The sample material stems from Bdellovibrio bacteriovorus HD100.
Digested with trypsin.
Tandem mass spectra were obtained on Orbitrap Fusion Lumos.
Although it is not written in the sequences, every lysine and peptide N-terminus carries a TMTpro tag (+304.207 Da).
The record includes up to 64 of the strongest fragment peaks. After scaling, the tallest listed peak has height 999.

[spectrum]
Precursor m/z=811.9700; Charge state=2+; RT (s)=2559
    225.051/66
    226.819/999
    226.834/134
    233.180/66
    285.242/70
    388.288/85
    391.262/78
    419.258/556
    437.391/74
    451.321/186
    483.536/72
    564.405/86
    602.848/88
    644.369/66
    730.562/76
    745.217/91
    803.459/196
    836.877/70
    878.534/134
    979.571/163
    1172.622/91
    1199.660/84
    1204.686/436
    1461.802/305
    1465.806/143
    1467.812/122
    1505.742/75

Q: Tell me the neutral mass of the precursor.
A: It is 1621.925 Da, since (m/z − 1.00728) × 2 gives that value.

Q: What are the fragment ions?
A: a1 = 391.26 | b1 = 419.26 | y1 = 451.32 | y2 = 564.41 | y8++ = 602.85 | b3 = 644.37 | p-NH3++ = 803.46 | y5 = 878.53 | y6 = 979.57 | b8 = 1172.62 | y8 = 1204.69

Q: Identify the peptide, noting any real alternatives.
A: NPQTGEQIK - 98%

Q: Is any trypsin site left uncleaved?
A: No site was missed.